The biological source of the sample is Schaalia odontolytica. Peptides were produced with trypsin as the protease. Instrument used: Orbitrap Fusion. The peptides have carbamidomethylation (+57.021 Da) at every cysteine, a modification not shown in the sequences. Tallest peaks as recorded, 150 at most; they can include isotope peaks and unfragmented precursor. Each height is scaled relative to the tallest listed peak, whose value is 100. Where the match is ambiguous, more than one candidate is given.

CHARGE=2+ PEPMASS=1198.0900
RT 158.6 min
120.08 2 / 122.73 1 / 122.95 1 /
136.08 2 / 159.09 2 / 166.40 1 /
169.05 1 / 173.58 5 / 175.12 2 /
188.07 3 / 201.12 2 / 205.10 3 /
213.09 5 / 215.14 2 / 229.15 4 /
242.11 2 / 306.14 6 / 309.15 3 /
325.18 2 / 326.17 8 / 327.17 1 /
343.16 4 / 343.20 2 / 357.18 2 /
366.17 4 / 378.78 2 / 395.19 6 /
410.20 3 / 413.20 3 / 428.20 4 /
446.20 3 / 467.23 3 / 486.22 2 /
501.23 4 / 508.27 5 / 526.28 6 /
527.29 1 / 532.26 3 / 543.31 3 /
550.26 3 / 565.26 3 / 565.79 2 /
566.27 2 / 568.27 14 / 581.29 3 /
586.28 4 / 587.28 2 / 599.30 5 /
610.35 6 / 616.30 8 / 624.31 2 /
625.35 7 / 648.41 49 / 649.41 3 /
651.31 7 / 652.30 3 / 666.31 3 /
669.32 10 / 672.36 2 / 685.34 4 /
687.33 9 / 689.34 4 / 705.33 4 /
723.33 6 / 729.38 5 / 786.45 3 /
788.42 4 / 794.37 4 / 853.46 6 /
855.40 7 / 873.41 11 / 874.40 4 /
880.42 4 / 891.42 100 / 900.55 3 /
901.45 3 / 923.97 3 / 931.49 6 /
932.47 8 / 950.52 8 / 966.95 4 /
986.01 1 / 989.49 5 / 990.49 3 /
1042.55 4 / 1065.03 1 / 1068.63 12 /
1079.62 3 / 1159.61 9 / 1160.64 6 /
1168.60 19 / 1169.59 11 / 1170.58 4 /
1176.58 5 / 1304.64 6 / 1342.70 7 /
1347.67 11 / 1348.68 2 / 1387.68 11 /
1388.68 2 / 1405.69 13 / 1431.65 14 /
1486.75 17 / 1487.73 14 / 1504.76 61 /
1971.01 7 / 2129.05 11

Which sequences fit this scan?
PDISLVIDGHEQTVPAGTTGTTW
Reliability: secure

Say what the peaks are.
159.09 imm W, 201.12 int IS, 205.10 y1, 213.09 b2, 306.14 y2, 325.18 int VPAG, 326.17 b3, 327.17 int PAGT, 395.19 b4-H2O, 413.20 b4, 446.20 y4-H2O, 508.27 b5-H2O, 526.28 b5, 527.29 b5 M+1, 565.26 y5, 625.35 b6, 666.31 y6, 705.33 y7-H2O, 723.33 y7, 794.37 y8, 853.46 b8, 873.41 y9-H2O, 891.42 y9, 986.01 b20-H2O^2, 1176.58 b11, 1304.64 b12, 1387.68 b13-H2O, 1388.68 b13-H2O M+1, 1405.69 b13, 1486.75 b14-H2O, 1487.73 b14-NH3, 1504.76 b14

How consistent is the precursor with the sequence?
From the calculated m/z, 1198.0924, an error of -2.0 ppm follows.

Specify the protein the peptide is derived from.
Threonine--tRNA ligase (thrS, A0A0V8RQW8), residues 2 to 24.

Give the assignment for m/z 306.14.
The m/z 306.14 peak is y2, meaning the last 2 residues (TW), charge 1+.

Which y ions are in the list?
y1, y2, y5, y6, y7, y8 and y9.